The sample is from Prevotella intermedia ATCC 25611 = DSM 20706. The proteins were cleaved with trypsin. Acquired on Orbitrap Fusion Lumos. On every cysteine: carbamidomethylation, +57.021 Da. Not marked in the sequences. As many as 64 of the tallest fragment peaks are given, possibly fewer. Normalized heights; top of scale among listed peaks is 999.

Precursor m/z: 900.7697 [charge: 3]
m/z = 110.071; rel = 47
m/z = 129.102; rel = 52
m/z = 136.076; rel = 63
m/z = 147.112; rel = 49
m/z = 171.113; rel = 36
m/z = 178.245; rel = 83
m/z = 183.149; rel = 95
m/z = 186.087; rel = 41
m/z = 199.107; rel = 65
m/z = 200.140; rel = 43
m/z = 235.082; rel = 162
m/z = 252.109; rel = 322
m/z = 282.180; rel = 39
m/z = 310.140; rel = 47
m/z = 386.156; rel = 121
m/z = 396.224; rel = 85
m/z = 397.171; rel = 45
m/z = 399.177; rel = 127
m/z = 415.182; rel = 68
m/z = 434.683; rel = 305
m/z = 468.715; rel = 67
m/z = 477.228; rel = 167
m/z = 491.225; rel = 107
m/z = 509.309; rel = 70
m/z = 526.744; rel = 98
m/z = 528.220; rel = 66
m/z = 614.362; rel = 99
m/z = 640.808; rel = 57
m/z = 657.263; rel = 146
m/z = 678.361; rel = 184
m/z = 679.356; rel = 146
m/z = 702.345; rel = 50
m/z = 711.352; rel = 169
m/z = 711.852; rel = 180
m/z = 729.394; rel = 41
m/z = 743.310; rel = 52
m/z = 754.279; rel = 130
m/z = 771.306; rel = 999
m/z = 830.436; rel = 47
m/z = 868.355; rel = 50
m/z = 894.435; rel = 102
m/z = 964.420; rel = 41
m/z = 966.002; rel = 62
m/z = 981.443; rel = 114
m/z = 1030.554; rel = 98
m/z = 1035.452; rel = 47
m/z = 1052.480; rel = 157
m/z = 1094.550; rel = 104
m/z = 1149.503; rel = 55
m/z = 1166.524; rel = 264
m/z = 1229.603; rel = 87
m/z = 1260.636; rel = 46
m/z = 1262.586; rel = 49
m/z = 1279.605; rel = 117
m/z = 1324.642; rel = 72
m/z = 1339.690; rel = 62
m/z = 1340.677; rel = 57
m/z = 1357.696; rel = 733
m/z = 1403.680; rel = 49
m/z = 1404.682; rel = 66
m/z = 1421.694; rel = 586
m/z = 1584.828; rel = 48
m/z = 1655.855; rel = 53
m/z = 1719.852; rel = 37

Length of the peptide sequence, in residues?
Residues: 23.

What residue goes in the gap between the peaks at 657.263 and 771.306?
The residue mass of asparagine (N) is 114.043, which matches the gap of 114.043.

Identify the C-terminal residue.
K, lysine.

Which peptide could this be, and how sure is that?
NHFEENPIANIPTESITDM[Oxidation]RVEK
Chance of being right: 0.99
Could also be: nothing close

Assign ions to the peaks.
[(771.306, "b(6)"), (1357.696, "y(12)-CH4SO"), (1421.694, "y(12)"), (252.109, "b(2)"), (434.683, "b(7)++"), (1166.524, "b(10)"), (678.361, "y(5)"), (711.852, "y(12)++ M+1"), (711.352, "y(12)++"), (235.082, "b(2)-NH3"), (1052.480, "b(9)"), (679.356, "y(12)-CH4SO++"), (657.263, "b(5)"), (754.279, "b(6)-NH3"), (399.177, "b(3)"), (386.156, "b(6)++"), (1279.605, "b(11)"), (981.443, "b(8)"), (491.225, "b(8)++"), (1094.550, "y(9)"), (894.435, "y(7)"), (614.362, "y(5)-CH4SO"), (526.744, "b(9)++"), (1030.554, "y(9)-CH4SO"), (396.224, "NPIA internal"), (1324.642, "y(11)"), (509.309, "PIANI internal"), (415.182, "PTES internal"), (528.220, "b(4)"), (1404.682, "y(12)-H2O M+1"), (199.107, "PT internal"), (1149.503, "b(10)-NH3"), (1655.855, "y(15)-CH4SO"), (129.102, "y(1)-H2O"), (743.310, "a(6)"), (702.345, "y(12)-H2O++"), (868.355, "b(7)"), (147.112, "y(1)"), (1262.586, "b(11)-NH3"), (1403.680, "y(12)-H2O"), (1584.828, "y(14)-CH4SO"), (830.436, "y(7)-CH4SO"), (1035.452, "b(9)-NH3"), (110.071, "H immonium"), (1260.636, "y(11)-CH4SO"), (729.394, "y(6)-CH4SO"), (186.087, "AN internal"), (964.420, "b(8)-NH3"), (282.180, "PIA internal"), (1719.852, "y(15)"), (171.113, "PT-CO internal")]

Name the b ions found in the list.
b2, b3, b4, b5, b6, b7, b8, b9, b10 and b11.

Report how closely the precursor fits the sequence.
Compared with the calculated m/z (900.7693), the error amounts to +0.4 ppm.

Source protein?
GLPGLI family protein (CTI18_11985, A0A2G8I7Y4), residues 222 to 244.

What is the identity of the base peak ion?
m/z 771.306 is identified as b(6), representing the first 6 residues (NHFEEN), charge 1+.